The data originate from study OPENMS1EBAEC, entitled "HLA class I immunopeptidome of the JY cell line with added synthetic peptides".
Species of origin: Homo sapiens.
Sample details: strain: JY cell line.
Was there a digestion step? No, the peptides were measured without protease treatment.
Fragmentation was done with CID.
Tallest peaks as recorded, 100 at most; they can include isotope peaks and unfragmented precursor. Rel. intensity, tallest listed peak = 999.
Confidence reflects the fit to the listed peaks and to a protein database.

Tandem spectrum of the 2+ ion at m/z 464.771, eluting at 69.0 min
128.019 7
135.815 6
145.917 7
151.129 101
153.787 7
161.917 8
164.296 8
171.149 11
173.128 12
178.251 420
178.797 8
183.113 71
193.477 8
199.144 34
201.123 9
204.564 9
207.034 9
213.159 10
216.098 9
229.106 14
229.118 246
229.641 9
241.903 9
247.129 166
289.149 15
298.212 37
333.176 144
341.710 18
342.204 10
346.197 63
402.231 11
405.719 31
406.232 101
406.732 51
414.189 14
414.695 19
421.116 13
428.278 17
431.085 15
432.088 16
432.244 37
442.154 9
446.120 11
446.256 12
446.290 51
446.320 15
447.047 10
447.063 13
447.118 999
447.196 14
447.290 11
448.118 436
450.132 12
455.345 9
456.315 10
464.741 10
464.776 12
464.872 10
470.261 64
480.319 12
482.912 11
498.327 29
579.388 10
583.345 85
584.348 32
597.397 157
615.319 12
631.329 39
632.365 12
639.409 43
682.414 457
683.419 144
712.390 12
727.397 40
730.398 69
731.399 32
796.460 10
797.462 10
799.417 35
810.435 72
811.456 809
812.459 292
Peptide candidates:
* VVVGDLVEV, 0.99
Modified residues: none
Formula: C42H73N9O14
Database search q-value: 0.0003
Neutral mass: 927.527 Da
Annotated peaks:
ion	m/z
a2	171.149
b2	199.144
LV internal	213.159
y2-H2O	229.118
y2	247.129
b3	298.212
LVE internal	342.204
y3	346.197
b5	470.261
b6	583.345
b6 isotope	584.348
y6	631.329
b7	682.414
b7 isotope	683.419
y7-H2O	712.390
y7	730.398
y7 isotope	731.399
b8	811.456
b8 isotope	812.459
Likely interfering peptide: ALLTVVSQV (2+, m/z 465.29): y3 333.176, y4 432.244, b5 498.327, b6 597.397, y6 632.365